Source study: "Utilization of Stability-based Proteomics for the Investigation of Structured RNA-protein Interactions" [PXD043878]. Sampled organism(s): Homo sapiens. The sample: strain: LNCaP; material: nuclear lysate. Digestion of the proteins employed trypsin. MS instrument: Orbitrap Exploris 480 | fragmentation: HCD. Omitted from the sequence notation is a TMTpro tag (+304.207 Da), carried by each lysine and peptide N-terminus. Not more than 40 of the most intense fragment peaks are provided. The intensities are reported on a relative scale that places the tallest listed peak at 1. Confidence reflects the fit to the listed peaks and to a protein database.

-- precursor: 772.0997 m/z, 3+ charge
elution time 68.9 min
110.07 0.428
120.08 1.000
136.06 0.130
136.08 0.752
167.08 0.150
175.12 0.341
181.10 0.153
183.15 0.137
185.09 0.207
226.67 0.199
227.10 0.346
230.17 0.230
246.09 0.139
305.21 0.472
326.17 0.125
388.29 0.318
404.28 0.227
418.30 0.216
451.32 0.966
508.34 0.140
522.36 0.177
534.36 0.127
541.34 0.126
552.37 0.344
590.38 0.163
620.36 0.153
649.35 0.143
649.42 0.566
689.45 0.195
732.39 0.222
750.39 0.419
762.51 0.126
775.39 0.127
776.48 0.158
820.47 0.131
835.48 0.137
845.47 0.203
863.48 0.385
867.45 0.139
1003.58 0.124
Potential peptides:
* ESGATIPSFMNIIPTK, probability 0.90
Formula: C92[13C]14H174N20[15N]4O30S | Theoretical neutral mass: 2313.2899 Da | Precursor error: -5.5 ppm | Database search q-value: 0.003 | Source protein: V-type proton ATPase 116 kDa subunit a 2 (ATP6V0A2, Q9Y487) | Neutral mass: 2313.277 Da | Order not fixed by the main ion series: E1-A4, P7-I12
Explained peaks:
120.08: immonium F
167.08: int PS-H2O
185.09: int PS
246.09: int MN
305.21: whole tag
451.32: y1
534.36: y2-H2O
552.37: y2
649.35: b4
649.42: y3
732.39: b5-H2O
750.39: b5
762.51: y4
835.48: a6
845.47: b6-H2O
863.48: b6